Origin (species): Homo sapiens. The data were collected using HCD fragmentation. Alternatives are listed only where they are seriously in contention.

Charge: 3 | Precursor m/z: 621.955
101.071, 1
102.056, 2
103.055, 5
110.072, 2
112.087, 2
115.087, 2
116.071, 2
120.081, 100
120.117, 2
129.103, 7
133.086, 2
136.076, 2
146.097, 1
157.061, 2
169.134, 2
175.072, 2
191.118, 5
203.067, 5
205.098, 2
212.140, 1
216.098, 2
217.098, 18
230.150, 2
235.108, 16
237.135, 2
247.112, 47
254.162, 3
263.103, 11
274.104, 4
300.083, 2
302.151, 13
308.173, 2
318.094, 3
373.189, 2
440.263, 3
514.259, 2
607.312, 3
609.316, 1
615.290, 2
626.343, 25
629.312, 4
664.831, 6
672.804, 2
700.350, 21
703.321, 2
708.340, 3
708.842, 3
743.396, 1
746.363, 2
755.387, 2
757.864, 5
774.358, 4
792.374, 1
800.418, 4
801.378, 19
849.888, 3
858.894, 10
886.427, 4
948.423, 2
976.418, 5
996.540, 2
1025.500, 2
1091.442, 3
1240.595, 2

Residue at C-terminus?
W = tryptophan.

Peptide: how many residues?
Residues: 16.

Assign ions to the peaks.
y1 (205.098), y2 (302.151), y3 (373.189), y5 (626.343), y6 (755.387), y7 (886.427), y10(2+) (629.312), y11(2+) (664.831), y12(2+) (700.350), y13(2+) (757.864), y14(2+) (801.378), y15(2+) (858.894), b2 (263.103), y5-NH3 (609.316), y8-NH3 (1025.500), y10-NH3 (1240.595), y14-H2O(2+) (792.374), y15-H2O(2+) (849.888), a2 (235.108), internal DS-CO (175.072), internal DS (203.067), internal SQ (216.098), internal PR (254.162), internal SDA (274.104), internal DSD-H2O (300.083), internal DSD (318.094), Imm-Q (101.071), Imm-E (102.056), Imm-R-NH3 (112.087), Imm-F (120.081)

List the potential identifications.
FDSDAASQRMEPRAPW [very strong]